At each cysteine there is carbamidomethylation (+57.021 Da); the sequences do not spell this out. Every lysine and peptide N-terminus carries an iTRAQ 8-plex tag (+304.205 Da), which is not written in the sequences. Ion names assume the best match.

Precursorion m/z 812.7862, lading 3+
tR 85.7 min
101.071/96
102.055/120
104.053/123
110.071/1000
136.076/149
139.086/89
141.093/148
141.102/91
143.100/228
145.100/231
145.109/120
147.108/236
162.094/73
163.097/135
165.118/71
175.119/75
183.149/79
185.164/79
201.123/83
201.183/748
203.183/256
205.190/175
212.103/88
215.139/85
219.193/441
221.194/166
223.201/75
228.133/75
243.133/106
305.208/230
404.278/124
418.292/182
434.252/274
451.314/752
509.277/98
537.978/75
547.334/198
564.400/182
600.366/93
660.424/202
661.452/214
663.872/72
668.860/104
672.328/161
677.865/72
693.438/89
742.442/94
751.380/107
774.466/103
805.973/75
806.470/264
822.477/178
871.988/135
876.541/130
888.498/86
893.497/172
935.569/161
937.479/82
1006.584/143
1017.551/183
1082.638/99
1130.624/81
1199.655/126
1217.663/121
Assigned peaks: 102.06 is immonium E, 110.07 is immonium H, 434.25 is b1, 451.31 is y1, 547.33 is b2, 564.40 is y2, 660.42 is b3, 668.86 is b9-H2O 2+, 677.87 is b9 2+, 693.44 is y3, 774.47 is b4, 822.48 is y4, 888.50 is b5, 935.57 is y5, 1017.55 is b6, 1082.64 is y6, 1130.62 is b7, 1199.66 is b8-H2O, 1217.66 is b8
Sequences that fit:
#1 ELINNELSHFLEEIK [99%]
Mods: only the fixed ones; Molecular formula: C96[13C]14H178N26[15N]2O33; Bonds covered: 14 of 14; Observed mass: 2435.337 Da; Stretches of unproven order: none

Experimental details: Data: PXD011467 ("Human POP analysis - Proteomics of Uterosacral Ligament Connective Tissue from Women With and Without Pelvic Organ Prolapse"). Biological source: Homo sapiens. Recorded for this sample: material: uterosacral ligament connective tissue. Proteins were proteolysed with trypsin. The measurements were made on Q Exactive.